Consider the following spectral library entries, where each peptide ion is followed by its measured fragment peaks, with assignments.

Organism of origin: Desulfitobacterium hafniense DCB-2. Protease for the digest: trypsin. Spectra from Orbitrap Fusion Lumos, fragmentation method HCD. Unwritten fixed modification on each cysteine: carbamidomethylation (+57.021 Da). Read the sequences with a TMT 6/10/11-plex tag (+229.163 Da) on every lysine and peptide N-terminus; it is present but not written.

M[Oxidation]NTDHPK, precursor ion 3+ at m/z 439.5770
110.072(764)[Imm-H] 154.088(39) 178.254(65) 224.880(28) 225.100(30) 226.876(39) 230.172(284)[whole tag] 237.170(180)[y2(2+)]
246.882(41) 267.902(28) 269.898(125) 287.649(32) 305.700(33)[y3(2+)] 313.210(34) 315.206(33) 322.859(45)
330.237(26) 340.870(28) 345.875(55) 363.811(42) 367.696(111) 373.243(76) 376.279(399)[y1] 376.701(38)
390.699(52) 394.565(38) 418.578(34) 421.837(47) 427.255(53)[b2-CH4SO] 473.333(1000)[y2] 491.254(28)[b2] 500.308(46)
528.303(56)[b3-CH4SO] 545.330(37) 571.346(55) 572.294(64) 643.330(775)[b4-CH4SO] 707.329(106)[b4] 752.395(39) 780.390(43)[b5-CH4SO]
Probability correct: 98%

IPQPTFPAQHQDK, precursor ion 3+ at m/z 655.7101
110.072(471)[Imm-H] 115.088(76) 120.082(266)[Imm-F] 169.099(79)[PA internal] 173.151(109) 175.120(75) 178.250(381) 178.256(200)
181.099(109) 198.125(76)[PQ-CO internal] 226.121(297)[PQ internal] 230.172(1000)[whole tag] 230.180(82) 249.101(102) 266.128(88)[QH internal] 297.158(162)[PAQ internal]
315.263(350)[a1] 343.258(574)[b1] 376.279(556)[y1] 378.717(71)[y4(2+)] 457.302(77) 491.308(362)[y2] 526.793(175)[y7(2+)] 534.351(99)
540.376(121)[a3] 568.371(533)[b3] 602.339(78)[y3-NH3] 615.875(207) 616.375(221) 619.367(477)[y3] 633.419(160) 748.462(174)[b5-H2O]
756.427(318)[y4] 766.472(180)[b5] 885.549(103)[a6] 913.543(214)[b6] 955.525(105)[y6] 1052.578(247)[y7] 1074.604(78) 1152.727(77)
Probability correct: 99%